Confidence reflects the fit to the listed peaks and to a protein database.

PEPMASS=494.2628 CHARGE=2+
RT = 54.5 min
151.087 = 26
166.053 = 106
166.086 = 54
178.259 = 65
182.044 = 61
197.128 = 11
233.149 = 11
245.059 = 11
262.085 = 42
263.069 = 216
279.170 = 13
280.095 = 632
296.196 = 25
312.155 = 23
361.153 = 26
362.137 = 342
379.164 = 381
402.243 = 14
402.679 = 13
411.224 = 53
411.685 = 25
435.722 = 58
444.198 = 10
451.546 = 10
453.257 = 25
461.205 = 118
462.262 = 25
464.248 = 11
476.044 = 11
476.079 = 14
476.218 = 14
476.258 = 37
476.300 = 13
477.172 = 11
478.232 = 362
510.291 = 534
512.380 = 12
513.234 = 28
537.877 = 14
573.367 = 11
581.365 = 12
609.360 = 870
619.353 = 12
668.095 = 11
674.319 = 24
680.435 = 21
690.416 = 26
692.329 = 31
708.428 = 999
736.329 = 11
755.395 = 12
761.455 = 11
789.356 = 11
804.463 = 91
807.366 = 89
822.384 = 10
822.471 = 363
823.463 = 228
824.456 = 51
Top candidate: VPVDVVVNM(ox), 99%
Modified residues: oxidation on M9
Monoisotopic mass: 986.5107 Da
Explained intensity: 84%
Bonds covered: 7 of 8
Source protein: Fatty acyl-CoA reductase 1 (FAR1, Q8WVX9)
Taxon: Homo sapiens
Order not shown by the fragments: V1-P2
Matched peaks: 166.05 = y1, 197.13 = b2, 262.09 = y2-H2O, 263.07 = y2-NH3, 280.10 = y2, 296.20 = b3, 312.16 = int PVD, 361.15 = y3-H2O, 362.14 = y3-NH3, 379.16 = y3, 411.22 = b4, 461.21 = y4-NH3, 462.26 = prec-CH4SO++, 478.23 = y4, 510.29 = b5, 581.37 = a6, 609.36 = b6, 674.32 = y6-H2O, 680.44 = a7, 690.42 = b7-H2O, 692.33 = y6, 708.43 = b7, 804.46 = b8-H2O, 822.47 = b8

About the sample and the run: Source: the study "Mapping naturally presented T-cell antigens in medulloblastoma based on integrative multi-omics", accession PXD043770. Sample organism: Homo sapiens. The sample: material: brain tumor tissue; clinical group: medulloblastoma; extract: HLA class I immunoprecipitation (W6/32). Digestion enzyme: none used. Spectra were acquired by CID fragmentation; the instrument was Orbitrap Fusion Lumos.